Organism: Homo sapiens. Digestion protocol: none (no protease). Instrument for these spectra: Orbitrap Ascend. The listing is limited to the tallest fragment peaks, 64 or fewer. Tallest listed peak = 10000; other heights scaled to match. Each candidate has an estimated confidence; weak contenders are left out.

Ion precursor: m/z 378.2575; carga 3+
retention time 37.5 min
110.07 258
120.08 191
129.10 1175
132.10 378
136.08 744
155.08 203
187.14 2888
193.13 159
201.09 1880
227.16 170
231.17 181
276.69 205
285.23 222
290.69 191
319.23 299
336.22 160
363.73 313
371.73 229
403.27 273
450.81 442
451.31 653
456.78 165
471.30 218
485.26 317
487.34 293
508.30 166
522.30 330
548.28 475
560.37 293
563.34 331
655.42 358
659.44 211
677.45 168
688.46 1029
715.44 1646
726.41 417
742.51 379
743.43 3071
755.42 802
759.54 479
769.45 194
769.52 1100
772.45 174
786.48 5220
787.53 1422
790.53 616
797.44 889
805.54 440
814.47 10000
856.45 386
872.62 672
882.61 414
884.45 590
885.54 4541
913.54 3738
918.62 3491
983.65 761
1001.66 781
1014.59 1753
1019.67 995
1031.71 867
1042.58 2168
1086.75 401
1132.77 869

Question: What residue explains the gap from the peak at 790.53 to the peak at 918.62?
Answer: A gap of 128.09 fits lysine (K), residue mass 128.09.

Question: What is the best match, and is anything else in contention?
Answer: TIKKRFKVL
ID confidence: 99%

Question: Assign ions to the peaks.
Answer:
y7	918.62
a2	187.14
y8	1031.71
b8	1001.66
b8-H2O	983.65
y7-NH3²⁺	451.31
y6	790.53
y1	132.10
imm F	120.08
y2	231.17

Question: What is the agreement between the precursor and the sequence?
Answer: The calculated value is m/z 378.2570, and the resulting error is +1.3 ppm.

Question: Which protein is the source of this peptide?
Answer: H/ACA ribonucleoprotein complex subunit 3 (NOP10, Q9NPE3), residues 47 to 55.

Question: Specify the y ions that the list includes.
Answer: y1, y2, y6, y7 and y8.